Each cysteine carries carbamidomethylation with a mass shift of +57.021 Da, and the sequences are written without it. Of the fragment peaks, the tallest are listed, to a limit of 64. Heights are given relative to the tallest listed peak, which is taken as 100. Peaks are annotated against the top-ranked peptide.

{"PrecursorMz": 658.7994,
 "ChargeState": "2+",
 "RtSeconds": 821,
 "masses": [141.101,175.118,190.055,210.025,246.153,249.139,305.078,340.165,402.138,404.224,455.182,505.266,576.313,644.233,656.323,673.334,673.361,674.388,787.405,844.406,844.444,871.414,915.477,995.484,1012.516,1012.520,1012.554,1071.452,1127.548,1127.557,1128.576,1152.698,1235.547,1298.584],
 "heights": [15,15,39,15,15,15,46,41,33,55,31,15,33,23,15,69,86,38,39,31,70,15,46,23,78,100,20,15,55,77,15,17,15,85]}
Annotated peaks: y1 +R 175.12; y2 +A 246.15; y4 +GT 404.22; y5 +T 505.27; y6 +A 576.31; y7 +P 673.36; y8 +N 787.41; y9 +G 844.44; y10 +A 915.48; y11 +P 1012.52; y12 +D 1127.55; b1 +[+42.0106]-M[+15.9949] 190.06; b2 +D 305.08; b3 +P 402.14; b6 +AGN 644.23; b11 1071.45; y11-17 995.48
Putative IDs:
1. [+42.0106]-M[+15.9949]DPAGNPATGTAR (99%)
Modified residues: acetylation on the N-terminus and oxidation on M1; Elemental formula: C52H85N17O21S; Calculated monoisotopic mass: 1315.5827 Da; Precursor error: +1.2 ppm; Bond coverage: 11 of 12; Order not fixed by the main ion series: G10-T11

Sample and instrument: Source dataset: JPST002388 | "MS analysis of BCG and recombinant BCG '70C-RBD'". The sample: organism: Mycobacterium bovis BCG; medium: Sauton medium; extract: SDS-PAGE gel band, in-gel trypsin digest. Proteins were cut into peptides with trypsin. These spectra were measured on TripleTOF 5600.